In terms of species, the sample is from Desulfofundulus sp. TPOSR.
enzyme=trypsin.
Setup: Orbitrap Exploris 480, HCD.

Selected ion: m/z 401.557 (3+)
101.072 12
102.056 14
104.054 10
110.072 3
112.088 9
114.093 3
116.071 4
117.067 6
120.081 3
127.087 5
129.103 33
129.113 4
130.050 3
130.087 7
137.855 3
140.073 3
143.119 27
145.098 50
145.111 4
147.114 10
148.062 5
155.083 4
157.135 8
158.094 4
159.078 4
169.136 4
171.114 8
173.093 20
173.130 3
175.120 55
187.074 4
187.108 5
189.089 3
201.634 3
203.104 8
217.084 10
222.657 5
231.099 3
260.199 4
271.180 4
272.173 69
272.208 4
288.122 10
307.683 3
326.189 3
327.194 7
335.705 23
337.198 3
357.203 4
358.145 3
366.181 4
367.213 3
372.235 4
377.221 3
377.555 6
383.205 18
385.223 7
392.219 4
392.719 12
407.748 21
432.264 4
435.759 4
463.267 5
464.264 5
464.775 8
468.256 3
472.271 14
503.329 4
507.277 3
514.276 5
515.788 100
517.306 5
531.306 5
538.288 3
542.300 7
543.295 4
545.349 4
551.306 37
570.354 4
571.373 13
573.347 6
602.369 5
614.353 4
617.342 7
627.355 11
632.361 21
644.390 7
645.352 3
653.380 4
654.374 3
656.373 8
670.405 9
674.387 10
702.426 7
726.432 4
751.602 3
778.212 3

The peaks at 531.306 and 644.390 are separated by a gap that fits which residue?
The residue matching the gap of 113.084 is leucine or isoleucine (L/I), residue mass 113.084.

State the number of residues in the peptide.
The peptide is 11 residues long.

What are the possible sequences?
TASEAVIEARR
Reliability: very strong
Other contenders: n/a

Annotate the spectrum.
imm(E) = 102.06 | imm(R-NH3) = 112.09 | imm(R) = 129.11 | a2+ = 145.10 | b2-H2O+ = 155.08 | y1-NH3+ = 158.09 | b2+ = 173.09 | y1+ = 175.12 | y3++ = 201.63 | int ASE = 288.12 | y6++ = 372.24 | y7++ = 407.75 | y8-H2O++ = 463.27 | y8++ = 472.27 | y9-NH3++ = 507.28 | y4-NH3+ = 514.28 | y9++ = 515.79 | y4+ = 531.31 | y10-H2O++ = 542.30 | y10++ = 551.31 | y5-NH3+ = 627.36 | y5+ = 644.39 | y6-NH3+ = 726.43

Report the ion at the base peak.
The ion y9++ accounts for m/z 515.788: the last 9 residues (SEAVIEARR), charge 2+.

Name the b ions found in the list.
b2.

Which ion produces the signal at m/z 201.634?
The peak at m/z 201.634 belongs to y3++, i.e. the last 3 residues (ARR), charge 2+.

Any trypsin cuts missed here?
missed=1; after R10.